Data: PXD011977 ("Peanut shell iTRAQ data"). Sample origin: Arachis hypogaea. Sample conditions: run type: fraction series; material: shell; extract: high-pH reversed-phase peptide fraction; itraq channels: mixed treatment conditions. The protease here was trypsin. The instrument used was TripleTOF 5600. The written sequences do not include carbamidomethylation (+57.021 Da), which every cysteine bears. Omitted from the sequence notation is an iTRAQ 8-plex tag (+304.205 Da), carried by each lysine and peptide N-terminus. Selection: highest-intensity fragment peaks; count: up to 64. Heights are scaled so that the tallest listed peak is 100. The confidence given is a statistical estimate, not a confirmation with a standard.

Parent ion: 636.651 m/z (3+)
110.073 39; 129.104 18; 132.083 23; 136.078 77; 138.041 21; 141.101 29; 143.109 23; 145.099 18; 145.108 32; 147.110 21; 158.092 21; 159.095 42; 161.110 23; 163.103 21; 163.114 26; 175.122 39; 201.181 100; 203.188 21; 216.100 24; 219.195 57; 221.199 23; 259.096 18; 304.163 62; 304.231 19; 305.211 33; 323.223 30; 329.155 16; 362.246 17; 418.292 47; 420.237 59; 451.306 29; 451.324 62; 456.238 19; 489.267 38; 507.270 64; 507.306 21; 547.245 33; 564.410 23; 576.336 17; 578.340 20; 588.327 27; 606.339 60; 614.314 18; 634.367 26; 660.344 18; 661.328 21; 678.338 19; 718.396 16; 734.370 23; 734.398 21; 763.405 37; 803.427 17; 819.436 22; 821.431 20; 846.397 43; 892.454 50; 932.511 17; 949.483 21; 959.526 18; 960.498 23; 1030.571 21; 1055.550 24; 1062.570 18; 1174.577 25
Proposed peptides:
1. DSVQSQLWLQDER (0.99)
Mods: only the fixed ones
Molecular formula: C75[13C]7H130N23[15N]O28
Share of listed intensity explained: 33%
From protein: BZIP domain-containing protein (Ahy_Scaffold1g107387, A0A444WVI3)
Position in protein: 404-416
Organism: Arachis hypogaea
Precursor neutral mass: 1906.931 Da
Order not shown by the fragments: Q10-D11
Labelled peaks:
110.073 39 "?"; 129.104 18 "?"; 132.083 23 "?"; 136.078 77 "?"; 138.041 21 "?"; 141.101 29 "?"; 143.109 23 "?"; 145.099 18 "?"; 145.108 32 "?"; 147.110 21 "?"; 158.092 21 "y1-NH3"; 159.095 42 "?"; 161.110 23 "?"; 163.103 21 "?"; 163.114 26 "?"; 175.122 39 "y1"; 201.181 100 "?"; 203.188 21 "?"; 216.100 24 "?"; 219.195 57 "?"; 221.199 23 "?"; 259.096 18 "?"; 304.163 62 "y2"; 304.231 19 "?"; 305.211 33 "tag ion"; 323.223 30 "?"; 329.155 16 "?"; 362.246 17 "?"; 418.292 47 "?"; 420.237 59 "b1"; 451.306 29 "?"; 451.324 62 "?"; 456.238 19 "?"; 489.267 38 "b2-H2O"; 507.270 64 "b2"; 507.306 21 "?"; 547.245 33 "y4"; 564.410 23 "?"; 576.336 17 "?"; 578.340 20 "a3"; 588.327 27 "b3-H2O"; 606.339 60 "b3"; 614.314 18 "?"; 634.367 26 "?"; 660.344 18 "y5"; 661.328 21 "?"; 678.338 19 "?"; 718.396 16 "?"; 734.370 23 "?"; 734.398 21 "b4"; 763.405 37 "?"; 803.427 17 "b5-H2O"; 819.436 22 "?"; 821.431 20 "b5"; 846.397 43 "y6"; 892.454 50 "?"; 932.511 17 "?"; 949.483 21 "b6"; 959.526 18 "?"; 960.498 23 "?"; 1030.571 21 "?"; 1055.550 24 "?"; 1062.570 18 "b7"; 1174.577 25 "y9"